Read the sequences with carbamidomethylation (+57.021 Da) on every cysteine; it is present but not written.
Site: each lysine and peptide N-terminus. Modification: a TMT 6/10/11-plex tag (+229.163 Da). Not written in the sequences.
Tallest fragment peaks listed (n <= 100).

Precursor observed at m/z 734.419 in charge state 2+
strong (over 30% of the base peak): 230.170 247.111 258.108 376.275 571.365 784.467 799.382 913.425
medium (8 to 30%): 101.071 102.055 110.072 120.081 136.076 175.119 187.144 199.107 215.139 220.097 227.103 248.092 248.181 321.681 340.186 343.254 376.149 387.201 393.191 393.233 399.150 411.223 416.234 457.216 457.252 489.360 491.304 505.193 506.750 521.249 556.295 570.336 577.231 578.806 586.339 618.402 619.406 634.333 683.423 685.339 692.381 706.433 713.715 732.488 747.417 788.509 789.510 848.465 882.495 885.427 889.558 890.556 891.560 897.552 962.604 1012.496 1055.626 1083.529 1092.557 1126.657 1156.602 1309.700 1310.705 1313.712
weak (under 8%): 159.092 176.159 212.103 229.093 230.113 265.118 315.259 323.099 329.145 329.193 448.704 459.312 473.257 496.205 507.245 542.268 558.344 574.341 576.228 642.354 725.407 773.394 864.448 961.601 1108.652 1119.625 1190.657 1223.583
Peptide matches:
1. GEGLFMLDK	90%
Modified residues: only the fixed ones | Elemental formula: C61[13C]8H112N12[15N]2O18S | Theoretical neutral mass: 1466.8209 Da | Bond coverage: 6 of 8 | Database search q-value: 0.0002 | Stretches of unproven order: G1-E2, F5-M6
Explained peaks: 102.055 is imm. E; 120.081 is imm. F; 230.170 is tag ion; 376.275 is y1; 416.234 is b2; 473.257 is b3; 491.304 is y2; 558.344 is a4; 586.339 is b4; 725.407 is prec-H2O^2; 864.448 is b6; 882.495 is y5; 1092.557 is b8
Further peaks fit a co-eluting peptide: YYENNVAGTLTLLQAM(+15.99)R/3 at m/z 734.72, with 175.119 is y1; 393.191 is y3; 521.249 is y4; 556.295 is b2; 634.333 is y5; 685.339 is b3; 747.417 is y6; 799.382 is b4; 848.465 is y7; 913.425 is b5; 1012.496 is b6; 1083.529 is b7; 1119.625 is y10; 1190.657 is y11

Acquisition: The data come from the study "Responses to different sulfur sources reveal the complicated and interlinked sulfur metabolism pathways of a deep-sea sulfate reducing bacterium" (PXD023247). Biological source: Oceanidesulfovibrio marinus. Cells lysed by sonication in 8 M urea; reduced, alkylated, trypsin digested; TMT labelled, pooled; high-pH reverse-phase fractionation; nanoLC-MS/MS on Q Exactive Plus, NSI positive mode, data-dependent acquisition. Recorded for this sample: run type: fraction series; strain: CS1; material: cells. Digestion was done with trypsin. MS2 spectra: HCD, acquired on Q Exactive Plus.